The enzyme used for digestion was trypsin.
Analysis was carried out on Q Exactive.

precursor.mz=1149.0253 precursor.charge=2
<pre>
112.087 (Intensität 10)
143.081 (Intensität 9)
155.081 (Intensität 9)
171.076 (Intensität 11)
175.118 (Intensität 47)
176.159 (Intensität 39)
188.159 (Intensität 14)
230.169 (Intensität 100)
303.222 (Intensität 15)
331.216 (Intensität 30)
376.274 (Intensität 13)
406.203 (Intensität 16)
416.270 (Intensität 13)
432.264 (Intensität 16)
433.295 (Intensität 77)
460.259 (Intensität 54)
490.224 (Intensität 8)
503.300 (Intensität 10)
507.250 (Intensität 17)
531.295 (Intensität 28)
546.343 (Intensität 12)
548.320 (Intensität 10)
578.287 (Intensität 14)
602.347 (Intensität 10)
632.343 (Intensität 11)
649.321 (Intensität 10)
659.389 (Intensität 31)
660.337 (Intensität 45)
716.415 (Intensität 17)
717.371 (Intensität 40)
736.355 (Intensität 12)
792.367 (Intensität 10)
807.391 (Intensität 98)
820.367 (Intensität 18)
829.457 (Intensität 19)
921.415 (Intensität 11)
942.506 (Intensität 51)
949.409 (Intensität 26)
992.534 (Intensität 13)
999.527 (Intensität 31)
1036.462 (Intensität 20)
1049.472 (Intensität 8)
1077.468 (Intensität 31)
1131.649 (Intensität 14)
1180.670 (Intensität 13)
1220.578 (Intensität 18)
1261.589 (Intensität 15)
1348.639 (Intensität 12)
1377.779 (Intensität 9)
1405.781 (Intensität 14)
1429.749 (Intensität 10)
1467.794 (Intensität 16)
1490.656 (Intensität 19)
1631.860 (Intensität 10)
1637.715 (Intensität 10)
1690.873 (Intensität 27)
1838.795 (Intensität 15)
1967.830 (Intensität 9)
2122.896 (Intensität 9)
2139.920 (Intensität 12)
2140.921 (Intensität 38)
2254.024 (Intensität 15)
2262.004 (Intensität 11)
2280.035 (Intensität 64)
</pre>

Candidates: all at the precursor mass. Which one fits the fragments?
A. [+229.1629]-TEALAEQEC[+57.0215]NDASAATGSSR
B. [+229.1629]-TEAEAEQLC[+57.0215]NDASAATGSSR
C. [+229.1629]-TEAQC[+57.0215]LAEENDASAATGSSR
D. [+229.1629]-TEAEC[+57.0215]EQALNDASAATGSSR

Candidate D.

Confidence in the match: almost certain, 99%
Annotated peaks:
| m/z | ion |
|---|---|
| 112.087 | immonium R-NH3 |
| 143.081 | int(AA) |
| 175.118 | y1 |
| 230.169 | whole tag |
| 303.222 | a1 |
| 331.216 | b1 |
| 406.203 | y4 |
| 432.264 | a2 |
| 460.259 | b2 |
| 490.224 | y5-NH3 |
| 503.300 | a3 |
| 507.250 | y5 |
| 531.295 | b3 |
| 578.287 | y6 |
| 632.343 | a4 |
| 649.321 | y7 |
| 660.337 | b4 |
| 736.355 | y8 |
| 807.391 | y9 |
| 820.367 | b5 |
| 921.415 | a6 |
| 949.409 | b6 |
| 1036.462 | y11 |
| 1049.472 | a7 |
| 1077.468 | b7 |
| 1220.578 | y13 |
| 1261.589 | b9 |
| 1348.639 | y14 |
| 1490.656 | b11 |
| 1637.715 | y16 |